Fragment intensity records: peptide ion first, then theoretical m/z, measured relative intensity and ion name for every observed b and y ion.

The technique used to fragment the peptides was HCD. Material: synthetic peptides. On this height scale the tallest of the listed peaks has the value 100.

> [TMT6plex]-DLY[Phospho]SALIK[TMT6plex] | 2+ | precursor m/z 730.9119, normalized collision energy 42
345.197 100 <b(1)>
376.276 95 <y(1)>
458.281 37 <b(2)>
489.360 43 <y(2)>
602.444 22 <y(3)>
673.481 12 <y(4)>
701.311 18 <b(3)>
760.513 16 <y(5)>
788.343 19 <b(4)>
859.380 37 <b(5)>
972.464 30 <b(6)>
1003.543 4 <y(6)>
1085.548 10 <b(7)>
1116.627 5 <y(7)>

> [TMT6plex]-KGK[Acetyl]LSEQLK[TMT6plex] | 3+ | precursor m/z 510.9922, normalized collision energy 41
293.200 11 <b(3)²⁺>
349.742 4 <b(4)²⁺>
358.265 6 <b(1)>
376.276 100 <y(1)>
415.287 6 <b(2)>
489.360 56 <y(2)>
585.392 29 <b(3)>
617.418 23 <y(3)>
698.476 10 <b(4)>
746.461 8 <y(4)>
785.508 5 <b(5)>
833.493 7 <y(5)>

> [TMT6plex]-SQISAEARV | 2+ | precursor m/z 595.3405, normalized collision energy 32
274.187 2 <y(2)>
317.202 12 <b(1)>
345.224 100 <y(3)>
445.261 12 <b(2)>
536.801 39 <b(8)²⁺>
545.304 17 <y(5)>
558.345 14 <b(3)>
632.336 7 <y(6)>
645.377 8 <b(4)>
716.414 10 <b(5)>
745.420 3 <y(7)>
845.457 37 <b(6)>
873.479 3 <y(8)>
916.494 5 <b(7)>

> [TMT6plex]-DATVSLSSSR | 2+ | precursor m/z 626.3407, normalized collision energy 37
175.119 71 <y(1)>
262.151 10 <y(2)>
345.197 100 <b(1)>
349.183 9 <y(3)>
416.234 29 <b(2)>
436.215 13 <y(4)>
517.282 51 <b(3)>
549.299 12 <y(5)>
616.350 57 <b(4)>
636.331 24 <y(6)>
703.382 82 <b(5)>
735.400 17 <y(7)>
816.466 29 <b(6)>
836.447 31 <y(8)>
903.498 27 <b(7)>
907.484 98 <y(9)>
990.531 9 <b(8)>
1077.562 24 <b(9)>

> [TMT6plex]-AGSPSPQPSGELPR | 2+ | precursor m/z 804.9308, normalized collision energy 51
175.119 76 <y(1)>
272.172 60 <y(2)>
301.207 74 <b(1)>
358.229 75 <b(2)>
385.256 27 <y(3)>
445.261 100 <b(3)>
542.314 4 <b(4)>
571.320 8 <y(5)>
629.346 56 <b(5)>
658.352 5 <y(6)>
726.398 1 <b(6)>
755.405 13 <y(7)>
854.457 9 <b(7)>
980.516 5 <y(9)>
1164.601 2 <y(11)>

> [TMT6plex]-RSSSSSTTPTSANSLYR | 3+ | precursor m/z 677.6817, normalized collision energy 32
175.119 10 <y(1)>
411.219 10 <b(6)²⁺>
461.743 32 <b(7)²⁺>
504.759 61 <y(9)²⁺>
512.267 100 <b(8)²⁺>
538.298 6 <y(4)>
555.283 10 <y(10)²⁺>
611.317 16 <b(10)²⁺>
652.341 13 <y(5)>
654.833 6 <b(11)²⁺>
690.352 6 <b(12)²⁺>
723.378 13 <y(6)>
747.373 6 <b(13)²⁺>
790.889 6 <b(14)²⁺>
810.410 29 <y(7)>
821.431 3 <b(6)>
847.431 6 <b(15)²⁺>
911.458 23 <y(8)>
922.479 6 <b(7)>
1008.511 68 <y(9)>
1023.527 16 <b(8)>
1109.559 3 <y(10)>

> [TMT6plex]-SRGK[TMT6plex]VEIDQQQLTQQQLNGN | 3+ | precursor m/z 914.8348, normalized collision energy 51
133.061 12 <y(1)>
190.082 7 <y(2)>
304.125 2 <y(3)>
317.202 5 <b(1)>
444.295 3 <b(4)²⁺>
473.303 10 <b(2)>
493.829 4 <b(5)²⁺>
530.325 7 <b(3)>
558.351 34 <b(6)²⁺>
614.893 8 <b(7)²⁺>
672.406 100 <b(8)²⁺>
736.435 22 <b(9)²⁺>
800.465 14 <b(10)²⁺>
864.494 6 <b(11)²⁺>
1115.694 4 <b(6)>
1343.805 8 <b(8)>

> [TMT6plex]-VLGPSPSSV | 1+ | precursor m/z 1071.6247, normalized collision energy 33
205.118 2 <y(2)>
292.150 3 <y(3)>
329.239 87 <b(1)>
389.203 58 <y(4)>
442.323 100 <b(2)>
476.235 5 <y(5)>
499.344 67 <b(3)>
573.288 19 <y(6)>
596.397 5 <b(4)>
630.309 19 <y(7)>
683.429 64 <b(5)>
743.393 31 <y(8)>
867.514 12 <b(7)>
954.546 11 <b(8)>

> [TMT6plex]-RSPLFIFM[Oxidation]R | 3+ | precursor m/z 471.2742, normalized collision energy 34
175.119 50 <y(1)>
193.639 33 <b(1)²⁺>
237.155 50 <b(2)²⁺>
342.224 17 <b(4)²⁺>
415.758 67 <b(5)²⁺>
469.223 33 <y(3)>
472.300 100 <b(6)²⁺>
545.834 83 <b(7)²⁺>
582.307 17 <y(4)>
729.375 17 <y(5)>

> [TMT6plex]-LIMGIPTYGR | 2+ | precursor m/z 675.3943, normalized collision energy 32
175.119 28 <y(1)>
232.140 4 <y(2)>
343.254 100 <b(1)>
395.204 3 <y(3)>
456.338 57 <b(2)>
587.379 20 <b(3)>
593.304 38 <y(5)>
644.400 41 <b(4)>
706.388 6 <y(6)>
757.484 81 <b(5)>
763.410 32 <y(7)>
894.450 56 <y(8)>
955.585 15 <b(7)>
1007.534 69 <y(9)>
1118.648 4 <b(8)>
1175.670 10 <b(9)>

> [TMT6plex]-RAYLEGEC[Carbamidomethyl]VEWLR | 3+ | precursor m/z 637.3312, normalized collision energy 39
175.119 100 <y(1)>
193.639 27 <b(1)²⁺>
229.158 11 <b(2)²⁺>
288.203 16 <y(2)>
310.690 17 <b(3)²⁺>
367.232 10 <b(4)²⁺>
386.271 10 <b(1)>
431.753 28 <b(5)²⁺>
457.308 5 <b(2)>
460.264 18 <b(6)²⁺>
474.282 45 <y(3)>
524.785 45 <b(7)²⁺>
604.800 48 <b(8)²⁺>
620.372 14 <b(3)>
654.334 10 <b(9)²⁺>
702.393 26 <y(5)>
718.856 19 <b(10)²⁺>
733.456 8 <b(4)>
862.424 34 <y(6)>
919.520 8 <b(6)>
991.467 8 <y(7)>
1177.531 15 <y(9)>
1208.593 6 <b(8)>
1290.615 6 <y(10)>
1307.661 2 <b(9)>
1436.704 6 <b(10)>
1453.678 3 <y(11)>
1524.715 3 <y(12)>

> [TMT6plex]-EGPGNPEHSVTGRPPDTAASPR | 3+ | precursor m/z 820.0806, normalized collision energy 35
175.119 31 <y(1)>
272.172 15 <y(2)>
359.213 54 <b(1)>
416.234 38 <b(2)>
501.278 8 <y(5)>
524.256 15 <b(8)²⁺>
567.773 23 <b(9)²⁺>
570.308 15 <b(4)>
602.326 92 <y(6)>
684.351 69 <b(5)>
706.368 8 <y(14)²⁺>
774.392 23 <b(13)²⁺>
774.898 54 <y(15)²⁺>
887.945 23 <y(17)²⁺>
910.447 46 <b(7)>
911.458 100 <y(9)>
928.958 38 <b(16)²⁺>
1022.004 15 <y(20)²⁺>
1050.519 46 <b(19)²⁺>
1142.561 23 <b(21)²⁺>
1391.675 15 <b(12)>

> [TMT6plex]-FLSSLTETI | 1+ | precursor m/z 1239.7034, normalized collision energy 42
132.102 1 <y(1)>
233.150 3 <y(2)>
377.239 100 <b(1)>
490.323 40 <b(2)>
577.355 47 <b(3)>
664.387 29 <b(4)>
777.471 8 <b(5)>
878.518 3 <b(6)>

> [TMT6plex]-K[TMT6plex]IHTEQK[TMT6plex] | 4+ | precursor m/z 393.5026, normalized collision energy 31
279.862 22 <b(3)³⁺>
294.218 17 <b(1)²⁺>
313.544 23 <b(4)³⁺>
350.760 64 <b(2)²⁺>
356.559 10 <b(5)³⁺>
376.276 88 <y(1)>
399.245 9 <b(6)³⁺>
419.289 100 <b(3)²⁺>
469.813 14 <b(4)²⁺>
504.334 72 <y(2)>
534.334 23 <b(5)²⁺>
633.377 19 <y(3)>